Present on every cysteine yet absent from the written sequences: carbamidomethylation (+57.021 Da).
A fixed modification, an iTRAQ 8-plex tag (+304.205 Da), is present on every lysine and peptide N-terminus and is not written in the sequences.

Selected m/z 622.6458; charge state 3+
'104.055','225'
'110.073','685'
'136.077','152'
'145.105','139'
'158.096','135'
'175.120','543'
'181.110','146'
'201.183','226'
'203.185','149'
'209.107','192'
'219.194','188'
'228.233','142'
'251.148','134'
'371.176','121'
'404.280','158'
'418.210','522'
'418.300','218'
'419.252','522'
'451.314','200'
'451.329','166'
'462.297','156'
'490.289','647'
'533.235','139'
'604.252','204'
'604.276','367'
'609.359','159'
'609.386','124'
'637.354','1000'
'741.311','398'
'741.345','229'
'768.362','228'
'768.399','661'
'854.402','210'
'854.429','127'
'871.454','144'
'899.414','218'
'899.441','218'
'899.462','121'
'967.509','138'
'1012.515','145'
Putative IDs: {"NAFMMLIHADQDR": 0.99}
Mods: only the fixed ones | Chemical formula: C73[13C]7H128N23[15N]O23S2 | Calculated monoisotopic mass: 1864.9231 Da | Mass error: -4.0 ppm | Bonds covered: 10 of 12 | Taxon: Felis catus
Peak labels: 104.055 is imm(M), 110.073 is imm(H), 158.096 is y1-NH3, 175.120 is y1, 251.148 is internal IH, 418.210 is y3, 419.252 is b1, 462.297 is a2, 490.289 is b2, 533.235 is y4, 604.276 is y5, 609.359 is a3, 637.354 is b3, 768.399 is b4, 854.402 is y7, 899.441 is b5, 967.509 is y8, 1012.515 is b6

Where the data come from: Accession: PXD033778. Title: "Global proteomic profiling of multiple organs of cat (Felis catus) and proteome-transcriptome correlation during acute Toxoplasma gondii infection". Sample: Felis catus. Sample conditions: time: 7 days post-infection. Proteolytic enzyme: trypsin. Instrument used: TripleTOF 5600.